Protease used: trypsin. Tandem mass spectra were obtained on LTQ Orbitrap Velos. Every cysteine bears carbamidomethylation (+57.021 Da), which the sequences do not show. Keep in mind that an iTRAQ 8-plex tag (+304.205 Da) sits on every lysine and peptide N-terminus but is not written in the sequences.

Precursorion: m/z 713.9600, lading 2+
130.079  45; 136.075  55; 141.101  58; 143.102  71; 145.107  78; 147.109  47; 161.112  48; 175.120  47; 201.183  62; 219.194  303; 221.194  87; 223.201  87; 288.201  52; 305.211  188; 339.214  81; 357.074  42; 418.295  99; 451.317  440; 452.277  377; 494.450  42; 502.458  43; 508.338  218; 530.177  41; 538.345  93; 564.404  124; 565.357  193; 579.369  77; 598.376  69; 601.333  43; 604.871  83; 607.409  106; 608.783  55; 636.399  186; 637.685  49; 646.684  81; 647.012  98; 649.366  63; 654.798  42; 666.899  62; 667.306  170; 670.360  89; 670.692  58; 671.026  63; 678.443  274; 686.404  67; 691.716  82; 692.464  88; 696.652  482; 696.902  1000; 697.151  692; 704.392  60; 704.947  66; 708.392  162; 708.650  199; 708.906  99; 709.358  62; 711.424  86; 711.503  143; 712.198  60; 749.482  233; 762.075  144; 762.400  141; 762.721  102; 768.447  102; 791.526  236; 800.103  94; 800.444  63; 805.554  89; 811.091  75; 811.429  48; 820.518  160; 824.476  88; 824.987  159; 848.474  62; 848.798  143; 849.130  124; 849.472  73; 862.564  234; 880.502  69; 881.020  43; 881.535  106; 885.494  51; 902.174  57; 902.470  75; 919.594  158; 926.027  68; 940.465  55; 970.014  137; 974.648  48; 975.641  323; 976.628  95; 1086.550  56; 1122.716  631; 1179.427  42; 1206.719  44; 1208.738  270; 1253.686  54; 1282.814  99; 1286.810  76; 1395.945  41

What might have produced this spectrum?
FLAIAVGK
ID confidence: 99%

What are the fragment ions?
305.211: cleaved tag
451.317: y1
452.277: b1
508.338: y2
565.357: b2
607.409: y3
636.399: b3
678.443: y4
704.947: parent-H2O++
749.482: b4
791.526: y5
820.518: b5
862.564: y6
919.594: b6
975.641: y7

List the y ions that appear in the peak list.
y1, y2, y3, y4, y5, y6 and y7.

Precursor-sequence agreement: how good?
Referenced to the computed m/z of 713.9657, the error is -8.0 ppm.